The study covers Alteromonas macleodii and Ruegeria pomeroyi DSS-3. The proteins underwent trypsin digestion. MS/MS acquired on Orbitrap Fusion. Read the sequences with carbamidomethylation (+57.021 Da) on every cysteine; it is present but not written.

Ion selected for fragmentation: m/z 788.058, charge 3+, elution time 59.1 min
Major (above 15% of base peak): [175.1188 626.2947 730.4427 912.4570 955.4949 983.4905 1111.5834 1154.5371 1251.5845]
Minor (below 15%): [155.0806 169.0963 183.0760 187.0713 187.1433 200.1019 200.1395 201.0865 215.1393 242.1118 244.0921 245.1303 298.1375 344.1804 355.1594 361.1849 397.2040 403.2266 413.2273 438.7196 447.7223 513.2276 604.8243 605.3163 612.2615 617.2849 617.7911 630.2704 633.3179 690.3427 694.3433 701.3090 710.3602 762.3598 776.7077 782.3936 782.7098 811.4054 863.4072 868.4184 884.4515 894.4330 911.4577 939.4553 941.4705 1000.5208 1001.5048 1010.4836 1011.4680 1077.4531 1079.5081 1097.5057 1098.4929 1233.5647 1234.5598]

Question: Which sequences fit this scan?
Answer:
  AQGRPAETTAKPGSFTETELDR, 0.99

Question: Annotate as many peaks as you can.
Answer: 155.0806 internal-PG, 169.0963 internal-PA, 175.1188 y1, 183.0760 b2-17, 200.1019 b2, 200.1395 internal-AK, 201.0865 internal-AE, 242.1118 internal-PGS, 298.1375 internal-PAE, 344.1804 internal-TEL, 397.2040 b8-18^2+, 403.2266 y3, 413.2273 b4, 447.7223 b9-18^2+, 604.8243 b12^2+, 617.2849 y11-18^2+, 617.7911 y11-17^2+, 626.2947 y11^2+, 633.3179 y5, 690.3427 y12^2+, 710.3602 b7, 762.3598 y6, 782.3936 precursor-17^3+, 811.4054 b8, 863.4072 y7, 894.4330 b9-18, 912.4570 b9, 955.4949 a10, 983.4905 b10, 1010.4836 y8, 1079.5081 y9-18, 1097.5057 y9, 1111.5834 b11, 1154.5371 y10, 1233.5647 y11-18, 1234.5598 y11-17, 1251.5845 y11

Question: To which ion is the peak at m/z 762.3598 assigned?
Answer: The m/z 762.3598 peak is y6, meaning the last 6 residues (ETELDR), charge 1+.

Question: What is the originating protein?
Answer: Molybdopterin-synthase adenylyltransferase (SPO0410, Q5LWD2, Ruegeria pomeroyi), residues 84 to 105.